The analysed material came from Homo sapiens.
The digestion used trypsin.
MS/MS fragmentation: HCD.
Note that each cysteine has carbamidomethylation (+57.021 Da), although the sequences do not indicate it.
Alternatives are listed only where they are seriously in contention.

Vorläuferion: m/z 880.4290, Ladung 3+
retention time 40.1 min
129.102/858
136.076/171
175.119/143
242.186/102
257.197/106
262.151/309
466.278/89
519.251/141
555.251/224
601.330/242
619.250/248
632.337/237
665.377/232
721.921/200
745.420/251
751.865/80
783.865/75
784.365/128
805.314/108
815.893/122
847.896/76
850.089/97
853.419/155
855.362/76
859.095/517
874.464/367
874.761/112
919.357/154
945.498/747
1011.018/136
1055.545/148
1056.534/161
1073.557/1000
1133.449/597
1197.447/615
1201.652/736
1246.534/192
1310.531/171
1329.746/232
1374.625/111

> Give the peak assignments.
- y1 +R, 175.119
- y2 +S, 262.151
- y4 +QE, 519.251
- y5 +L, 632.337
- y6 +I, 745.420
- y7 +E, 874.464
- y8 +A, 945.498
- y9 +Q, 1073.557
- y10 +K, 1201.652
- y10^2, 601.330
- y11 +K, 1329.746
- y11^2, 665.377
- y12^2 +I, 721.921
- y17^2, 1011.018
- b5, 619.250
- b7 +GE, 805.314
- b8 +N, 919.357
- b10 +YD, 1197.447
- b11 +I, 1310.531
- b13^2 +KK, 783.865
- b14^2 +Q, 847.896
- y9-H2O, 1055.545
- y9-NH3, 1056.534
- b5-CH4SO, 555.251
- b8-CH4SO, 855.362
- b10-CH4SO, 1133.449
- b11-CH4SO, 1246.534
- b12-CH4SO, 1374.625
- parent-CH4SO^3, 859.095
- parent-NH3^3, 874.761
- internal-IK, 242.186
- internal-KK, 257.197
- Imm-Y, 136.076
- b13^2 13C, 784.365

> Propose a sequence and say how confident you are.
* M[+15.9949]RAEDGENYDIKKQAEILQESR 99%

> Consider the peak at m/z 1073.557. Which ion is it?
It is y9 at m/z 1073.557: the last 9 residues (QAEILQESR), charge 1+.

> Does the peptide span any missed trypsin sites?
Yes: after R2, K12 and K13 (3 in all).